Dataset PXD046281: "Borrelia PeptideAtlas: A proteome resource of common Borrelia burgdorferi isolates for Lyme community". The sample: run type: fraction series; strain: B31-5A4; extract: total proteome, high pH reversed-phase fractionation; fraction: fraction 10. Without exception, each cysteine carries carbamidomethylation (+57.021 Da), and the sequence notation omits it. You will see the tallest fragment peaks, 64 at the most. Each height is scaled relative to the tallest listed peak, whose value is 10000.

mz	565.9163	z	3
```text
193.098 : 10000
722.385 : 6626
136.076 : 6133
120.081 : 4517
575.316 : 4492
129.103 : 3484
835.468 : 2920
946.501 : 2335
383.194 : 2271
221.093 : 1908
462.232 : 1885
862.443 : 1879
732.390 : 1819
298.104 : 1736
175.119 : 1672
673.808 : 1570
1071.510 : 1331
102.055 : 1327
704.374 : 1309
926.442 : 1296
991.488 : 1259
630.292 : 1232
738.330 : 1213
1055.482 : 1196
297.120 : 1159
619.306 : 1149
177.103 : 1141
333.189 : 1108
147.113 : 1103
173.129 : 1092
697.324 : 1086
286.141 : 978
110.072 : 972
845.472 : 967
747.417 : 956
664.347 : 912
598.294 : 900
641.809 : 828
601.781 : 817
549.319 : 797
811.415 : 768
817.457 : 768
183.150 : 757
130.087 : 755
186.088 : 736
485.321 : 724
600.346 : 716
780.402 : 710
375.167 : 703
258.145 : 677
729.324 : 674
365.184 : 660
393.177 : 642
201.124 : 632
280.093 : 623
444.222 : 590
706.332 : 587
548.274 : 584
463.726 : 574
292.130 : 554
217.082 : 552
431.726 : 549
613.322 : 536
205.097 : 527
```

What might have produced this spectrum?
GYESGFEDFDKVM[Oxidation]R (confidence 99%)

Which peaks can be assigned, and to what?
102.055 Imm-E
120.081 Imm-F
136.076 Imm-Y
175.119 y1
193.098 a2
221.093 b2
292.130 int(SGF)
431.726 y7-CH4SO²⁺
463.726 y7²⁺
485.321 y4-CH4SO
549.319 y4
598.294 y10-CH4SO²⁺
600.346 y5-CH4SO
601.781 y9²⁺
630.292 y10²⁺
641.809 y11-CH4SO²⁺
664.347 y5
673.808 y11²⁺
706.332 y12-CH4SO²⁺
729.324 y12-H2O²⁺
738.330 y12²⁺
747.417 y6-CH4SO
811.415 y6
862.443 y7-CH4SO
926.442 y7
991.488 y8-CH4SO
1055.482 y8